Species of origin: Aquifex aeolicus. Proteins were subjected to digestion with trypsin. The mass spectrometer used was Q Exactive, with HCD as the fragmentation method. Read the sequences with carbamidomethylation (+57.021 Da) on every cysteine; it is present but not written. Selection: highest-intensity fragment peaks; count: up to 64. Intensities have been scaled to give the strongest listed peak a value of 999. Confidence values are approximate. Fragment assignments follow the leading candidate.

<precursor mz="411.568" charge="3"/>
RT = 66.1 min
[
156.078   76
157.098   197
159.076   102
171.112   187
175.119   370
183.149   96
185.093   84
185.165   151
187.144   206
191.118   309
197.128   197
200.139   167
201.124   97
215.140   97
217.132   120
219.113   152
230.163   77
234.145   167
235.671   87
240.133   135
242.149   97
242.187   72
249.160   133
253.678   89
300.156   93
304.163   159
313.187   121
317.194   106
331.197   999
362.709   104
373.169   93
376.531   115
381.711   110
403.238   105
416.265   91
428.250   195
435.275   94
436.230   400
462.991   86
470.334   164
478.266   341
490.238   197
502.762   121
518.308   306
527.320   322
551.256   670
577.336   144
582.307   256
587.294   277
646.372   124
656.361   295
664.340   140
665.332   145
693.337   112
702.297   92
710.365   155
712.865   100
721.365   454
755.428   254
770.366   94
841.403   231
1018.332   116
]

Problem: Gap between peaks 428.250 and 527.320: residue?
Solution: A difference of 99.070 is observed; it matches valine (V), residue mass 99.068.

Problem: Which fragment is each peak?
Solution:
mz,ion
234.145,y2 +SK
331.197,y3 +P
478.266,y4 +F
577.336,y5 +V
242.187,b2 +KI
428.250,b4 +EG
527.320,b5 +V
656.361,b6 +E
755.428,b7 +V
313.187,y3-H2O
157.098,y3-H2O 2+
300.156,IEG internal

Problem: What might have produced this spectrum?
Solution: KIEGVEVFPSK (confidence 99%)

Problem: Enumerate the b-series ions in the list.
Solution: b2, b4, b5, b6 and b7.